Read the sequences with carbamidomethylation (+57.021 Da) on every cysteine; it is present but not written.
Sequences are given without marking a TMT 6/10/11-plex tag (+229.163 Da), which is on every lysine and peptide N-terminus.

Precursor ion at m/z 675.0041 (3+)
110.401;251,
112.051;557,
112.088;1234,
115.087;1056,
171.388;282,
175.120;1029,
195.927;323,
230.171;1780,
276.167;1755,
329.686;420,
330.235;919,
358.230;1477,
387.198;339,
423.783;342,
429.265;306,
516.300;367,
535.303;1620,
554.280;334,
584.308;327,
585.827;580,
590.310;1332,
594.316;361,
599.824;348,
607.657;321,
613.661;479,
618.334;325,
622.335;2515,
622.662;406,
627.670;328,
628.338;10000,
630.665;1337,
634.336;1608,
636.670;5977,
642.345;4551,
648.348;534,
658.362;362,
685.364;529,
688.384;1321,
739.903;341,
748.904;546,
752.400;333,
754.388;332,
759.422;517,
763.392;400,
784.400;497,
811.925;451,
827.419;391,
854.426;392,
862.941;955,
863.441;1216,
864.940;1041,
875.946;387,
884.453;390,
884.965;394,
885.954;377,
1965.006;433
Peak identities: 112.09 = imm. R-17, 175.12 = y(1), 230.17 = whole tag, 276.17 = y(2), 329.69 = y(5)(2+), 330.24 = a(1), 358.23 = b(1), 387.20 = y(3)-18, 429.27 = b(2), 516.30 = b(3), 535.30 = b(9)(2+), 599.82 = b(10)(2+), 634.34 = b(11)-98(2+), 642.35 = parent-98(3+), 658.36 = y(5), 688.38 = b(5), 759.42 = b(6), 784.40 = y(15)-98(2+)
Match: QASATAPGRES[Phospho]PRETR (99%)
Modified residues: phosphorylation on S11; Monoisotopic mass: 2021.9847 Da; Error: +2.9 ppm; Bonds covered: 10 of 15; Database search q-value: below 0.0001; Protein match: Protein bassoon (Bsn, O88737); Species: Mus musculus; Observed mass: 2021.990 Da

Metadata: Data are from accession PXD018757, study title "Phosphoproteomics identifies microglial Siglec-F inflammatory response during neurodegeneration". This one is from Mus musculus. Conditions of this sample: method: TMT labelled, phosphopeptide enrichment, LC-MS/MS. Protein digestion was performed with trypsin. The peptide ions were fragmented by HCD.